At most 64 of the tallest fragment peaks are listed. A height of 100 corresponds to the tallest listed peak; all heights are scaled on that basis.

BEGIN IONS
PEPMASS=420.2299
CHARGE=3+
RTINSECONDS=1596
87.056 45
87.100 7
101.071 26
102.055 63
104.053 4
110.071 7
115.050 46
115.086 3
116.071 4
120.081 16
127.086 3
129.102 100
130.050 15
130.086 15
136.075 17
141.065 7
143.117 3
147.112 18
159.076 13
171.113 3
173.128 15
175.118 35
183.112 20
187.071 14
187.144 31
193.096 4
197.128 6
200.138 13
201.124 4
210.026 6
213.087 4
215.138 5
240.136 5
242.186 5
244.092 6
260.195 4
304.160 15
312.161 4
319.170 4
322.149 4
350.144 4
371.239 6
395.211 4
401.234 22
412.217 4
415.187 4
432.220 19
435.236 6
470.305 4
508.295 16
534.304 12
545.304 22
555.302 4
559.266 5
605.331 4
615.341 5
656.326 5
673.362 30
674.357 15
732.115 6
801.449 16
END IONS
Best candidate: GGETIKQLQER (0.99)
Chemical formula: C52H91N17O19
Precursor mass error: +0.1 ppm
Matched intensity: 44%
Cleavages seen: 8 of 10
Residues the ladder does not order: T4-I5
Peak assignments:
ion	m/z
a2	87.056
Q immonium	101.071
E immonium	102.055
b2	115.050
y1	175.118
b3	244.092
y2	304.160
y6++	401.234
y3-NH3	415.187
y3	432.220
y8++	508.295
y4	545.304
y5	673.362
y6	801.449

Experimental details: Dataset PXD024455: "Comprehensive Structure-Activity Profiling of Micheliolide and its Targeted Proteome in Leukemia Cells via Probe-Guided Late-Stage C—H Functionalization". Species of origin: Homo sapiens. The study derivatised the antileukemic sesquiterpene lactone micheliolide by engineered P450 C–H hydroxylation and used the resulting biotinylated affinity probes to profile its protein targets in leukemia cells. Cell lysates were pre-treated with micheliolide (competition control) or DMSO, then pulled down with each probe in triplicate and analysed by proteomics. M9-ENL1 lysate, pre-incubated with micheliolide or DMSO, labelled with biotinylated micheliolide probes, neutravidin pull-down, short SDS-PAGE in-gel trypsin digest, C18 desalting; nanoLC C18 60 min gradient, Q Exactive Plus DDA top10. Experimental condition: strain: M9-ENL1; material: cell lysate; extract: neutravidin pull-down with biotinylated micheliolide probe. The digesting enzyme was trypsin. Note that the data were acquired on Q Exactive Plus with HCD fragmentation.